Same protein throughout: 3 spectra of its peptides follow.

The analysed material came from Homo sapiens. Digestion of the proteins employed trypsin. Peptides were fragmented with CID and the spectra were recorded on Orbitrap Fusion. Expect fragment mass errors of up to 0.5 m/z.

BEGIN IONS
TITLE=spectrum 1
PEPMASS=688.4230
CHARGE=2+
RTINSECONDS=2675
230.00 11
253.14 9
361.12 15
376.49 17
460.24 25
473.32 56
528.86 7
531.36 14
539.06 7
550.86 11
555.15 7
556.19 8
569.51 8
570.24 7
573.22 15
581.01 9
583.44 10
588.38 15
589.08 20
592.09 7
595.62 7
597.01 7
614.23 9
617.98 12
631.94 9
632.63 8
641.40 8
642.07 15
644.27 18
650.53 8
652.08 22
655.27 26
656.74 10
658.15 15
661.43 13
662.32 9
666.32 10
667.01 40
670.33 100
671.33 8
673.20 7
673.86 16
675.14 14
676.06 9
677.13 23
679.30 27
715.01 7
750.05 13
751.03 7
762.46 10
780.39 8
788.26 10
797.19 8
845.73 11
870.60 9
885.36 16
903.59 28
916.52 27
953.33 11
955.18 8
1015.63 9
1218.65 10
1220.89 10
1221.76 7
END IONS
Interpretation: (tmt)-MVATTK(ac)PK(tmt)
Estimated confidence: very strong, 99%
Other contenders: none close
Interpreted peaks:
ion	m/z
y_1	376.49
y_2	473.32
y_5	845.73
y_6	916.52
y_7	1015.63
b_1	361.12
b_2	460.24
b_3	531.36
b_6	903.59
b_4-H2O	614.23
b_6-H2O	885.36
precursor-H2O++	679.30

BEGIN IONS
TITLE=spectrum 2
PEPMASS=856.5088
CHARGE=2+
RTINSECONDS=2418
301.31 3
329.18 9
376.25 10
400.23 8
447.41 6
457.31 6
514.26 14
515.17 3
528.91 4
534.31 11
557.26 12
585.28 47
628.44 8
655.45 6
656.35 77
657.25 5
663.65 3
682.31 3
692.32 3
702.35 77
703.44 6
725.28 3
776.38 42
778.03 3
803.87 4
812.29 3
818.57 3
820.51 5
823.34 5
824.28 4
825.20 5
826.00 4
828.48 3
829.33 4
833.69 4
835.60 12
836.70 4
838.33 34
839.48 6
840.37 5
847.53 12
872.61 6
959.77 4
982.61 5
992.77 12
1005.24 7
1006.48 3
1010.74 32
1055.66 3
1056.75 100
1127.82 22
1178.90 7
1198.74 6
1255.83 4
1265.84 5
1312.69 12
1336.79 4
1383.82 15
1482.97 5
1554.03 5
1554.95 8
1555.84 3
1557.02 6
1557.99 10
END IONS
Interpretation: (tmt)-VAGGAAPSK(ac)PASAK(tmt)
Estimated confidence: very strong, 99%
Other contenders: none close
Interpreted peaks:
ion	m/z
y_1	376.25
y_2	447.41
y_3	534.31
y_5	702.35
y_6	872.61
y_8	1056.75
y_8++	528.91
y_9	1127.82
y_10	1198.74
y_11	1255.83
y_12	1312.69
y_13	1383.82
y_13++	692.32
b_1	329.18
b_2	400.23
b_3	457.31
b_4	514.26
b_5	585.28
b_6	656.35
b_9	1010.74
b_13	1336.79
a_1	301.31
a_5	557.26
a_9	982.61
y_11++ or a_6	628.44
precursor-H2O++	847.53
b_4 iso1	515.17
b_6 iso1	657.25
y_5 iso1	703.44

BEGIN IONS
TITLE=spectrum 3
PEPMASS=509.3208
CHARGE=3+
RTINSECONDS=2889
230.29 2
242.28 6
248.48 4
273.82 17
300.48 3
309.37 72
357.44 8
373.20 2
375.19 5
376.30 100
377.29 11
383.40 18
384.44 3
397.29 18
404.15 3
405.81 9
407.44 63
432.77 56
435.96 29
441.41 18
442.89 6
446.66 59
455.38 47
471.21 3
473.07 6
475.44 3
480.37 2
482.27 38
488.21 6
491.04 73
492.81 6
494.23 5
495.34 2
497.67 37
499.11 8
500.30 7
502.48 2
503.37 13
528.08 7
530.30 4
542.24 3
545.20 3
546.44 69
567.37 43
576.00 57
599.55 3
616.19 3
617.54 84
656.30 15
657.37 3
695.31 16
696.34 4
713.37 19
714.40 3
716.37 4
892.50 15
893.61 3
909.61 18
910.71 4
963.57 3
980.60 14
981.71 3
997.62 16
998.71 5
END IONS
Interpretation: (tmt)-LQANGPVAK(ac)K(tmt)
Estimated confidence: very strong, 99%
Other contenders: none close
Interpreted peaks:
ion	m/z
y_1	376.30
y_2	546.44
y_2++	273.82
y_3	617.54
y_3++	309.37
y_4	716.37
y_5++	407.44
y_6++	435.96
y_7++	492.81
b_2	471.21
b_3	542.24
b_4	656.30
b_5	713.37
b_5++	357.44
b_6++	405.81
b_7	909.61
b_7++	455.38
b_8	980.60
b_8++	491.04
b_9++	576.00
b_7-NH3	892.50
precursor-H2O+++	503.37
y_1 iso1	377.29
b_4 iso1	657.37
b_5 iso1	714.40
b_7-NH3 iso1	893.61
b_7 iso1	910.71
b_8 iso1	981.71

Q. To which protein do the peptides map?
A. Nucleolar and coiled-body phosphoprotein 1 (NOLC1, Q14978).

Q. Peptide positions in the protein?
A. LQANGPVAKK (68-77), MVATTKPK (441-448), VAGGAAPSKPASAK (497-510).

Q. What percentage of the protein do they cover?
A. Coverage 5% (32/699 residues).